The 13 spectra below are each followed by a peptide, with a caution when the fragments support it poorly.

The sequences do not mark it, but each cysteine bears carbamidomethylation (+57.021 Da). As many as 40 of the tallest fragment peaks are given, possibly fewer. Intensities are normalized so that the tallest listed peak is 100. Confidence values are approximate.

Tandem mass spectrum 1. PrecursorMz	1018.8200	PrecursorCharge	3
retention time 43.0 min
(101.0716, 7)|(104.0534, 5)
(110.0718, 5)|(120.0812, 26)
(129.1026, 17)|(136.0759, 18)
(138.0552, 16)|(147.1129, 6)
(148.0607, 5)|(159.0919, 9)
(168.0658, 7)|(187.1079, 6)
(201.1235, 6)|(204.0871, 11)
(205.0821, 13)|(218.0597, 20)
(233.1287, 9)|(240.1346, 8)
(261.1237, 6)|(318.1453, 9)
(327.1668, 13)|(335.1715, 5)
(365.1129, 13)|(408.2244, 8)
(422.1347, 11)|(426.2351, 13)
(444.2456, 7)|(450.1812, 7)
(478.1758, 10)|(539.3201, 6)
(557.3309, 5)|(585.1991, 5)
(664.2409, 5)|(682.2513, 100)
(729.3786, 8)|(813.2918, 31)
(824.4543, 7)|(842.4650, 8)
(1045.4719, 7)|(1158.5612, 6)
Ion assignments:
101.0716,Imm-Q
104.0534,Imm-M
136.0759,Imm-Y
148.0607,y_1
187.1079,internal SV
205.0821,y_2
218.0597,internal GC
233.1287,internal PY-CO
240.1346,b_3-H2O
261.1237,internal PY
318.1453,internal PYG
327.1668,b_4-H2O
365.1129,y_3
422.1347,y_4
426.2351,b_5-H2O
444.2456,b_5
478.1758,internal PYGC
539.3201,b_6-H2O
557.3309,b_6
585.1991,y_5
664.2409,y_6-H2O
682.2513,y_6
729.3786,b_8
813.2918,y_7
824.4543,b_9-H2O
842.4650,b_9
Candidate peptides:
- ASVSVLGDILGSAMQNTQNLLQMPYGCGE isolated at M+1 [very likely]

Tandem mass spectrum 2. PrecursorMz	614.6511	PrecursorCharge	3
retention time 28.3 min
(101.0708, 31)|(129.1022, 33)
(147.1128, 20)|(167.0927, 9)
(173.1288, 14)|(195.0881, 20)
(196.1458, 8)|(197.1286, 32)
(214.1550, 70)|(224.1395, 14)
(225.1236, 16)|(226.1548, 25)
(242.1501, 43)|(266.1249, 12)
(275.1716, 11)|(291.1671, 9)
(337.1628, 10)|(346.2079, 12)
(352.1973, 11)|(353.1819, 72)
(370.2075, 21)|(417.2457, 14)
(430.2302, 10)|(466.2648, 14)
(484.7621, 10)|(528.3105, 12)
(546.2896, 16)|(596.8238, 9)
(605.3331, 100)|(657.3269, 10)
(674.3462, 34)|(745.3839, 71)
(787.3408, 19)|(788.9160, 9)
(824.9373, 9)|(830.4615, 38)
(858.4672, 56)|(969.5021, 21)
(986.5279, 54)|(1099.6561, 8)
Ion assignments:
101.0708,Imm-Q
129.1022,y_1-H2O
147.1128,y_1
214.1550,internal QL-CO
242.1501,internal QL
275.1716,y_2
346.2079,y_3
370.2075,internal QLQ
417.2457,y_4
484.7621,y_9-H2O++
546.2896,y_5
605.3331,y_11-H2O++
657.3269,y_6-NH3
674.3462,y_6
745.3839,y_7
858.4672,y_8
969.5021,y_9-NH3
986.5279,y_9
Candidate peptides:
- (+43.01)-QESARQLQLAQEAAQK [near certain]

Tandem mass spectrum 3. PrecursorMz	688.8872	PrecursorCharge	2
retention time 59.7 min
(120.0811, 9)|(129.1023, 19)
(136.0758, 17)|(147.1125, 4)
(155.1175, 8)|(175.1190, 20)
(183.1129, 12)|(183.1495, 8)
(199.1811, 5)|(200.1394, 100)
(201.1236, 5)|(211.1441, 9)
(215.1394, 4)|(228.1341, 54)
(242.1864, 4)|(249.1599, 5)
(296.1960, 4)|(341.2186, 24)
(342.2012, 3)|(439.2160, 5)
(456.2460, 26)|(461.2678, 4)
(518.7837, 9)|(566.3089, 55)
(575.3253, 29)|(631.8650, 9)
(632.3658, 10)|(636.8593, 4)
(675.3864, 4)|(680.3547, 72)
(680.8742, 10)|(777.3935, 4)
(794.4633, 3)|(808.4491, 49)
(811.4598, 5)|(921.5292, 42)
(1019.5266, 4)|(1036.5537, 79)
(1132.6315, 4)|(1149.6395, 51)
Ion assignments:
120.0811,Imm-F
175.1190,y_1
200.1394,a_2
228.1341,b_2
242.1864,internal LK
341.2186,b_3
342.2012,internal LLD
439.2160,b_4-NH3
456.2460,b_4
461.2678,y_7++
518.7837,y_8++
566.3089,y_4
575.3253,y_9++
631.8650,y_10++
632.3658,y_10++ 13C
680.3547,y_5
808.4491,y_6
811.4598,b_7
921.5292,y_7
1019.5266,y_8-NH3
1036.5537,y_8
1149.6395,y_9
Candidate peptides:
- NLLDLKNPFFR [near certain]

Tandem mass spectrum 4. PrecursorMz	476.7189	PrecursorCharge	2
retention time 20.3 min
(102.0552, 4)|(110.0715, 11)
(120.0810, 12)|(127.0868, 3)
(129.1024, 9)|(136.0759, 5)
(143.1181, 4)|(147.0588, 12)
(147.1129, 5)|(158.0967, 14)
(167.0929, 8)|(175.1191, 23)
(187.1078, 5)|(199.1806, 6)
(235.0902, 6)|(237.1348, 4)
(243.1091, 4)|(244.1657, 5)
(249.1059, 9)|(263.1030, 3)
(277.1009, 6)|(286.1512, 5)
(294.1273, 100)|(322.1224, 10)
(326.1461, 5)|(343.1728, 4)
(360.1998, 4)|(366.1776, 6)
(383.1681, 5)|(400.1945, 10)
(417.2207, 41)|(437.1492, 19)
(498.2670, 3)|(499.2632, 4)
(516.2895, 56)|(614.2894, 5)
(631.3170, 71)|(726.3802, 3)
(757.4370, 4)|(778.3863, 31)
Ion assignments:
120.0810,Imm-F
147.0588,a_1
175.1191,y_1
243.1091,internal GGQ
263.1030,internal FD
286.1512,y_2-NH3
294.1273,a_2
322.1224,b_2
343.1728,y_3-NH3
360.1998,y_3
400.1945,y_4-NH3
417.2207,y_4
437.1492,b_3
499.2632,y_5-NH3
516.2895,y_5
614.2894,y_6-NH3
631.3170,y_6
778.3863,y_7
Candidate peptides:
- (+43.01)-MFDVGGQR [near certain]

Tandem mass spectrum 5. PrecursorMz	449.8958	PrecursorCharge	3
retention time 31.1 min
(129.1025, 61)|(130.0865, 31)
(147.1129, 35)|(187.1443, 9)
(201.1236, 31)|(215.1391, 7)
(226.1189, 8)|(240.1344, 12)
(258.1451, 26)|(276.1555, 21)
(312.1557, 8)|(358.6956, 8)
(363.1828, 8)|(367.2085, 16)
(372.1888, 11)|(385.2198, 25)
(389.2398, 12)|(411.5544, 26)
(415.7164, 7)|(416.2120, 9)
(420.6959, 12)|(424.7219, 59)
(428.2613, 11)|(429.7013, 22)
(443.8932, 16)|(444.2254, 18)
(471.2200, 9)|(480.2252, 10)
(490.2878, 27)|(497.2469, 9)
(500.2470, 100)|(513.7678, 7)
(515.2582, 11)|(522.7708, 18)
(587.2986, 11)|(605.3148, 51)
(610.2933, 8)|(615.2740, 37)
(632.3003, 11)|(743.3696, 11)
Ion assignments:
129.1025,y_1-H2O
130.0865,y_1-NH3
147.1129,y_1
187.1443,internal TI-CO
201.1236,a_2
215.1391,internal TI
258.1451,y_2-H2O
276.1555,y_2
358.6956,y_6-NH3++
363.1828,b_6-H2O++
367.2085,y_6++
372.1888,b_6++
385.2198,b_3
389.2398,y_3
411.5544,y_10+++
415.7164,y_7-H2O++
416.2120,y_7-NH3++
420.6959,b_7-H2O++
424.7219,y_7++
429.7013,b_7++
443.8932,precursor-H2O+++
444.2254,precursor-NH3+++
471.2200,b_8-H2O++
480.2252,b_8++
490.2878,y_4
500.2470,b_4
515.2582,internal RDDK
587.2986,y_5-H2O
605.3148,y_5
615.2740,b_5
743.3696,b_6
Candidate peptides:
- DLRDDKDTIEK [near certain]

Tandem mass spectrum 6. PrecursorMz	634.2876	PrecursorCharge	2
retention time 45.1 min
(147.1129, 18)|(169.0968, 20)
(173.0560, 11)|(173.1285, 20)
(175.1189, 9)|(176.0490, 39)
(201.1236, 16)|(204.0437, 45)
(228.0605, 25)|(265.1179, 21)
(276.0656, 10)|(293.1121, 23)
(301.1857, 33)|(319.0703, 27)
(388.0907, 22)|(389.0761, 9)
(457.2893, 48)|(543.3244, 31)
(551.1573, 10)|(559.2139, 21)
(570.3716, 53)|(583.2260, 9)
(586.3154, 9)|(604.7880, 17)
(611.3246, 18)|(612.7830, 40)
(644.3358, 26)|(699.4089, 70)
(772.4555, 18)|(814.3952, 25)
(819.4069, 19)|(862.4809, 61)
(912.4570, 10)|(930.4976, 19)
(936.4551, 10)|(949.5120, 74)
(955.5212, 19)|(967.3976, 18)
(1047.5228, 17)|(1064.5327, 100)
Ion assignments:
147.1129,y_1
176.0490,a_1
204.0437,b_1
265.1179,internal YE-CO
293.1121,internal YE
301.1857,y_3
319.0703,b_2
388.0907,b_3-H2O
457.2893,y_4
551.1573,b_4-H2O
570.3716,y_5
699.4089,y_6
862.4809,y_7
949.5120,y_8
967.3976,b_7
1047.5228,y_9-NH3
1064.5327,y_9
Candidate peptides:
- (+43.01)-CDSYEIRPGK [near certain]

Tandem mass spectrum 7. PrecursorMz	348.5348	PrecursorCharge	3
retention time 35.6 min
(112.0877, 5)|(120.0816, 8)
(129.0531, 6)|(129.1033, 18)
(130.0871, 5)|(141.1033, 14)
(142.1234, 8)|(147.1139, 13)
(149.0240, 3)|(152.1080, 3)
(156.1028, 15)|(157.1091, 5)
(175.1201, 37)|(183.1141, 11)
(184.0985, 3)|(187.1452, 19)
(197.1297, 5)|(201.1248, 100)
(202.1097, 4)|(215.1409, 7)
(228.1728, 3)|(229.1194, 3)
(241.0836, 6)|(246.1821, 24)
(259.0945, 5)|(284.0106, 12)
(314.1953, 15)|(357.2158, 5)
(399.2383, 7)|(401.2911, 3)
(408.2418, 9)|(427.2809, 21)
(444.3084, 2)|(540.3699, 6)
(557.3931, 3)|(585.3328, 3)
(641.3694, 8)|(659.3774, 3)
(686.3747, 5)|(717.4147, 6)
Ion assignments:
112.0877,Imm-R-NH3
157.1091,y_1-H2O
175.1201,y_1
201.1248,a_2
229.1194,b_2
241.0836,internal EE-H2O
259.0945,internal EE
314.1953,y_2-NH3
399.2383,y_6-H2O++
408.2418,y_6++
427.2809,y_3-NH3
444.3084,y_3
540.3699,y_4-NH3
557.3931,y_4
Candidate peptides:
- LDEELIRR [toss-up]

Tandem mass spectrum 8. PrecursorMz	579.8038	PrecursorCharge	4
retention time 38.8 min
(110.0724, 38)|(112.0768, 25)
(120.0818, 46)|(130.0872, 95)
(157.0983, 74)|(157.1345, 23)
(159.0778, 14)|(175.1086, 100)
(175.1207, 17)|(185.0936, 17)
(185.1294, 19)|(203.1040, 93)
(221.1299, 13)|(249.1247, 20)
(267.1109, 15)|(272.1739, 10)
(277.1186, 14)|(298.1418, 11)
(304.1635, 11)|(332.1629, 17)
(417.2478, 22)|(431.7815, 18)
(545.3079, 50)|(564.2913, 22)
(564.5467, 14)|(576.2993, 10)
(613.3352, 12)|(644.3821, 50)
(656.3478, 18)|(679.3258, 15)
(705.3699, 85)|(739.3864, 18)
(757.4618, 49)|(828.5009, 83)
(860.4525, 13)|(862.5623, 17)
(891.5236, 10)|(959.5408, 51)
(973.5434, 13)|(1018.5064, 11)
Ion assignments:
110.0724,Imm-H
120.0818,Imm-F
157.1345,internal AL-CO
159.0778,internal SA
175.1086,a_2
175.1207,y_1
185.0936,b_2-H2O
185.1294,internal AL
203.1040,b_2
221.1299,internal TF-CO
249.1247,internal TF
277.1186,internal FE
304.1635,y_2
332.1629,b_3-H2O
417.2478,y_3
545.3079,y_4
613.3352,y_16+++
644.3821,y_5
656.3478,y_17+++
679.3258,b_12++
705.3699,y_18+++
757.4618,y_6
828.5009,y_7
959.5408,y_8
Candidate peptides:
- TTFESARPTQTHMALVQLER [near certain]

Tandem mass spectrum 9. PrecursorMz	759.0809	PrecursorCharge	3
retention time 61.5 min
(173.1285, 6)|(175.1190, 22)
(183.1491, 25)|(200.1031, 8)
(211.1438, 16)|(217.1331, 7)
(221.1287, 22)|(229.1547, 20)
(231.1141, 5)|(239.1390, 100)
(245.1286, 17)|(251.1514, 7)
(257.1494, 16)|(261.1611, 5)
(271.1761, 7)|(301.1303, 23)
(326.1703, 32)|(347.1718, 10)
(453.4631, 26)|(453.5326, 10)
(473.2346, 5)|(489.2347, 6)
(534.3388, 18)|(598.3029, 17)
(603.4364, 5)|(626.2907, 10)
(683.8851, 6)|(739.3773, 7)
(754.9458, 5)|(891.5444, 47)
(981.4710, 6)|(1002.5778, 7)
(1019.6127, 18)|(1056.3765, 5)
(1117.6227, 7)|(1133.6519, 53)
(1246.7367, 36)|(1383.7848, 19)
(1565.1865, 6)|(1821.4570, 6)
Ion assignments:
175.1190,y_1
183.1491,internal PL-CO
211.1438,internal PL
217.1331,internal FP-CO
229.1547,a_2
239.1390,b_2-H2O
245.1286,internal FP
251.1514,internal HL
257.1494,b_2
261.1611,internal FI
271.1761,y_2-NH3
301.1303,internal YH
326.1703,internal PLD
489.2347,internal PLDY
534.3388,y_4
626.2907,internal PLDYH
683.8851,y_11-NH3++
739.3773,internal PLDYHL
891.5444,y_7
1002.5778,y_8-NH3
1019.6127,y_8
1133.6519,y_9
1246.7367,y_10
1383.7848,y_11
Candidate peptides:
- (+42.01)-LTFPLDYHLNQPFIFVLR [very likely]

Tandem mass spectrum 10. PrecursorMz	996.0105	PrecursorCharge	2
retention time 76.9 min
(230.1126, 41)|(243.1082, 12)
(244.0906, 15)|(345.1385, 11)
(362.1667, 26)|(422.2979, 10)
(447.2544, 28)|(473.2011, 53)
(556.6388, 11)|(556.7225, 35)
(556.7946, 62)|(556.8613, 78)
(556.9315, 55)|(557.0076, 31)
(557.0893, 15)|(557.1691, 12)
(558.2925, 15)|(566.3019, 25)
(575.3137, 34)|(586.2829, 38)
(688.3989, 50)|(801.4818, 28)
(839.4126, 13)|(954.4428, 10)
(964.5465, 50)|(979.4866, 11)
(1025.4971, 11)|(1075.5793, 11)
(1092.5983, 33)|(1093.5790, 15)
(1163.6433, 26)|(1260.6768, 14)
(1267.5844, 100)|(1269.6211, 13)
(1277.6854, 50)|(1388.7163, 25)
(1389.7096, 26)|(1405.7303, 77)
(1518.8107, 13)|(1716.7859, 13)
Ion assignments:
230.1126,b_2
243.1082,internal QN
244.0906,internal QD
345.1385,b_3
447.2544,y_4
473.2011,b_4
558.2925,y_5-NH3
575.3137,y_5
586.2829,b_5
688.3989,y_6
801.4818,y_7
964.5465,y_8
1075.5793,y_9-NH3
1092.5983,y_9
1163.6433,y_10
1277.6854,y_11
1388.7163,y_12-NH3
1389.7096,y_12-NH3 13C
1405.7303,y_12
1518.8107,y_13
Candidate peptides:
- TQDQIQNAQYLLQNSVK [near certain]

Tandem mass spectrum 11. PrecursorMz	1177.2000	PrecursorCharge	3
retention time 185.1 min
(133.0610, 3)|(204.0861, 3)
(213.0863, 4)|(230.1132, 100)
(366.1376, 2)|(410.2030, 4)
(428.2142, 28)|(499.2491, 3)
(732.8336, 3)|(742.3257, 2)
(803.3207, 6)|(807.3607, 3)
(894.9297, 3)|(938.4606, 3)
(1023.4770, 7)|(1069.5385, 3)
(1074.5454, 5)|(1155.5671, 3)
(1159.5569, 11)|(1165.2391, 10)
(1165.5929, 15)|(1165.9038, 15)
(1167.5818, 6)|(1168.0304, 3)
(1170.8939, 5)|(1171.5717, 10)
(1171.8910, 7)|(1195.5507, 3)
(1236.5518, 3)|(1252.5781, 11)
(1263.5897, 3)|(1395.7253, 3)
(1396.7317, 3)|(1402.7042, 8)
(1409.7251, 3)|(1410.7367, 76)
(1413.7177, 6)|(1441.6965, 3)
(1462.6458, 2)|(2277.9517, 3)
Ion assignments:
133.0610,y_1
213.0863,y_2-NH3
230.1132,y_2
410.2030,y_4-H2O
428.2142,y_4
499.2491,y_5
742.3257,y_8
1023.4770,y_11-H2O
1168.0304,b_23++
1195.5507,y_13
1236.5518,b_25-NH3++
1252.5781,y_14
Candidate peptides:
- DDQGSTVGN(+0.98)GDQHPLGLDEDLLGPGVAEGEGAPTPN [toss-up]
- DDQGSTVGNGDQ(+0.98)HPLGLDEDLLGPGVAEGEGAPTPN [long shot]
- DDQ(+0.98)GSTVGNGDQHPLGLDEDLLGPGVAEGEGAPTPN [long shot]
The peaks do not settle the modification site.

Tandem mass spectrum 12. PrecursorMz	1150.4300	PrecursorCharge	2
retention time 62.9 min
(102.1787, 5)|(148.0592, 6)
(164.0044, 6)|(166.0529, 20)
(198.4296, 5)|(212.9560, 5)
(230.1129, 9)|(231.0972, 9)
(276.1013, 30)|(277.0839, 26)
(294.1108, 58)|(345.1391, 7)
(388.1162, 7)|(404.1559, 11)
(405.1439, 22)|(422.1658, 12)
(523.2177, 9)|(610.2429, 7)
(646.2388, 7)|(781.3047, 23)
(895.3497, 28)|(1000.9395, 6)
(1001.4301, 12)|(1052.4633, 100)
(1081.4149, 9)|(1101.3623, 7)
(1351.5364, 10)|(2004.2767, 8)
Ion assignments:
166.0529,y_1
230.1129,b_2
276.1013,y_2-H2O
277.0839,y_2-NH3
294.1108,y_2
345.1391,b_3
404.1559,y_3-H2O
405.1439,y_3-NH3
422.1658,y_3
523.2177,y_4
610.2429,y_5
646.2388,b_6
781.3047,y_7
895.3497,y_8
1101.3623,b_10-NH3
Candidate peptides:
- TQDDGEDENNTWNGNSTQQM(+15.99) [near certain]

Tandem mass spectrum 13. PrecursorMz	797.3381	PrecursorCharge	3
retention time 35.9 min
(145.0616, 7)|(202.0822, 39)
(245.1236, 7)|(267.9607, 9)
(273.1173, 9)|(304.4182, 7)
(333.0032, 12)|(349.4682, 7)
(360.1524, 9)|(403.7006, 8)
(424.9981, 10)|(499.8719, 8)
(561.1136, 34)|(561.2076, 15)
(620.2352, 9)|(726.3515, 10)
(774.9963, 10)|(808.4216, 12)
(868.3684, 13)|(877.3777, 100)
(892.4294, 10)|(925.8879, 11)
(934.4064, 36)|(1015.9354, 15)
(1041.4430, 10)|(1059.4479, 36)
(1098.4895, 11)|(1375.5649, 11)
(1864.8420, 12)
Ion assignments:
145.0616,b_2
202.0822,b_3
245.1236,a_4
273.1173,b_4
360.1524,b_5
620.2352,b_7-NH3
726.3515,y_7
868.3684,y_20-H2O++
877.3777,y_20++
925.8879,y_21-NH3++
934.4064,y_21++
1015.9354,y_22++
1041.4430,y_12
1059.4479,y_23++
1098.4895,y_13
1375.5649,y_16
Candidate peptides:
- SGGASYNPGSHGGYGGGSGGGSSYQGK [very likely]

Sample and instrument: The biological material was derived from Homo sapiens. Fragmentation = HCD.